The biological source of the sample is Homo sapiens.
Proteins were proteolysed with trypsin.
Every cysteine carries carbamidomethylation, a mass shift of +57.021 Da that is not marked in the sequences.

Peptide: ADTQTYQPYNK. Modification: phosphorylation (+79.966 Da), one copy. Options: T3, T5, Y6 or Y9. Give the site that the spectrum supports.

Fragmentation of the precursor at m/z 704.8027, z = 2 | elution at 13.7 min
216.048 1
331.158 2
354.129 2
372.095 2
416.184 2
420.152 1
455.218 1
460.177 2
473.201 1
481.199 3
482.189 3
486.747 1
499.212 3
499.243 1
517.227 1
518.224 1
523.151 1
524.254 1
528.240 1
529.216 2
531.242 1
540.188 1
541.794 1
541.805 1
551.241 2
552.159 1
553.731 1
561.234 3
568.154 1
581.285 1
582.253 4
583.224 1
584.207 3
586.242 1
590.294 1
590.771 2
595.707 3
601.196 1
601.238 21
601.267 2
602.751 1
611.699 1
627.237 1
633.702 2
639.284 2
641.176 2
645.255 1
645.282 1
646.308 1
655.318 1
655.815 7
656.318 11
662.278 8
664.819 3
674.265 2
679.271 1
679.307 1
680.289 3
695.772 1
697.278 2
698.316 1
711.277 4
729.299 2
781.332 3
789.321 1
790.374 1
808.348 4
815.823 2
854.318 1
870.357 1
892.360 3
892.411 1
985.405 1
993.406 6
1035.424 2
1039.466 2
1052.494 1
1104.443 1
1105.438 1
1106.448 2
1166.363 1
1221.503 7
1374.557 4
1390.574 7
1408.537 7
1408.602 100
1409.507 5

So it is Y9: ADTQTYQPY[+79.9663]NK. y4 at 601.238, b6 at 680.289 and b7 at 808.348: consistent with Y9, not with Y6. The site that agrees with y4 at 601.238, b6 at 680.289 and b7 at 808.348 is Y9 and not T5. A fit to y4 at 601.238, b7 at 808.348 and y7 at 993.406 is obtained with Y9 and not with T3.

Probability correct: 0.90
Peak annotations: y4 at 601.238; y5 +Q at 729.299; y6 +Y at 892.360; y7 +T at 993.406; y8^2 +Q at 561.234; b5 at 517.227; b6 +Y at 680.289; b7 +Q at 808.348; y4-H2O at 583.224; y4-NH3 at 584.207; y8-NH3 at 1104.443; y9-H2O^2 at 602.751; b5-H2O at 499.212; b6-H2O at 662.278; y8-NH3 M+1 at 1105.438; y8-NH3 M+2 at 1106.448